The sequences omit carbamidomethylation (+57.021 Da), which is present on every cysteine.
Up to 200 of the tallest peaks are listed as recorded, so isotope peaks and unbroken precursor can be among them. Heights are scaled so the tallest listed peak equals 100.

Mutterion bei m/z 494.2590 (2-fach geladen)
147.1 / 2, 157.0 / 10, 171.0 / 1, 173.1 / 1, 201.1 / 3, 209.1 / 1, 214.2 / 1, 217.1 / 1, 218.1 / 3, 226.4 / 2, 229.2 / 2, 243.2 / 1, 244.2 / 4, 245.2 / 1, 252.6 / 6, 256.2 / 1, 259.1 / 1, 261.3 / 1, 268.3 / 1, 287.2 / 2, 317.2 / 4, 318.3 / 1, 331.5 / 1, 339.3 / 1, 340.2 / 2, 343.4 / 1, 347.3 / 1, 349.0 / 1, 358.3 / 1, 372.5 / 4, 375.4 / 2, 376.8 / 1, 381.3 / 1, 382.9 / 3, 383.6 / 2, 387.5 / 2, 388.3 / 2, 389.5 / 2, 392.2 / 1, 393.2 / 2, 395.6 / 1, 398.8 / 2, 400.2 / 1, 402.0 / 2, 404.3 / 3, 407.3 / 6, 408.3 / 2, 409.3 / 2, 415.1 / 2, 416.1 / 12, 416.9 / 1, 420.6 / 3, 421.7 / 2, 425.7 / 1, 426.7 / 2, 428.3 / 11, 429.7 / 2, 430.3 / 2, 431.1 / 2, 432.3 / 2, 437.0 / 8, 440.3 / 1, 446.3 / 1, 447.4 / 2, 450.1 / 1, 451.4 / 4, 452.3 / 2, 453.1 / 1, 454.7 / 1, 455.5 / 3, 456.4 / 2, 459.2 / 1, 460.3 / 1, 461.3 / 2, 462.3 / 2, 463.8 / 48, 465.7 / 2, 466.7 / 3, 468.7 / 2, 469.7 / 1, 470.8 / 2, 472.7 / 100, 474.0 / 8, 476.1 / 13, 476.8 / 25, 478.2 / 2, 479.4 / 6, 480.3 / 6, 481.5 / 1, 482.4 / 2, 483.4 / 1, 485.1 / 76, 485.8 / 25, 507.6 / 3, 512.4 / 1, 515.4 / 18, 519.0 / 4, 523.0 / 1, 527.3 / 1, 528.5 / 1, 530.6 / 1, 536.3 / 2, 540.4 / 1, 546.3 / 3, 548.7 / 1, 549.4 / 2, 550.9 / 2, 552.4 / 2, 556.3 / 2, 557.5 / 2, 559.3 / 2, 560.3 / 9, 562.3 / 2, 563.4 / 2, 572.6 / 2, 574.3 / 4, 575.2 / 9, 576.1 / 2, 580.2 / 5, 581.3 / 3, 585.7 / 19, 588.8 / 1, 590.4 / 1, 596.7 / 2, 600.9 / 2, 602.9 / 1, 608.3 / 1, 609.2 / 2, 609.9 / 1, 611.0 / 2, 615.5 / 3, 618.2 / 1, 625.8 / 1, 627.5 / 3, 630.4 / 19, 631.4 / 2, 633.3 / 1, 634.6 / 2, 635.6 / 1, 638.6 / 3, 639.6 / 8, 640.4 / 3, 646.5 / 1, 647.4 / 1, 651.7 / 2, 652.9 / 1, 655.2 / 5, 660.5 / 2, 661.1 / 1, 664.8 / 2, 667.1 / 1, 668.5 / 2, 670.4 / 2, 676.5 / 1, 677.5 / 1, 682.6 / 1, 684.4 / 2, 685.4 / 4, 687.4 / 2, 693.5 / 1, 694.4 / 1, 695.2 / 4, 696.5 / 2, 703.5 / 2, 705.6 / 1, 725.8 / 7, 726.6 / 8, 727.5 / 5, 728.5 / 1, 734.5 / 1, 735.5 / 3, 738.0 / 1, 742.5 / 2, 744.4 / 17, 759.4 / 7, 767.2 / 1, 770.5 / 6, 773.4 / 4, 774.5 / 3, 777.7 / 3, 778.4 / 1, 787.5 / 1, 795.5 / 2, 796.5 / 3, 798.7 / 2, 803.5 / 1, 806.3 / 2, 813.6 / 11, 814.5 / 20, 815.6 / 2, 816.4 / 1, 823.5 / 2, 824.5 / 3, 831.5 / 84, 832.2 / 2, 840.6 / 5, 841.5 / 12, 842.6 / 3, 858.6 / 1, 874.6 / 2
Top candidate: (carb)-ISNDSPIAK (probable)
Error: +0.2 ppm; Explained intensity: 33%; Bonds covered: 7 of 8; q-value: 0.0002; Protein: Transcription elongation factor GreA (greA, P80240); Position in protein: 121-129; Species: Bacillus subtilis
Ions assigned:
y_2	218.1
y_4	428.3
y_5	515.4
y_6	630.4
y_7	744.4
y_8	831.5
y_8(2+)	416.1
b_1	157.0
b_2	244.2
b_5	560.3
b_8	841.5
y_2-NH3	201.1
y_8-NH3	814.5
b_3-H2O	340.2
b_8-H2O	823.5
b_8-NH3	824.5
precursor-H2O(2+)	485.1
y_6 M+1	631.4
y_8-NH3 M+1	815.6
b_8 M+1	842.6

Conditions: Species of origin: Bacillus subtilis subsp. subtilis str. 168. Proteolysis was carried out with trypsin. Fragmentation by CID. Low-resolution MS/MS; allow 0.5 m/z on fragment masses.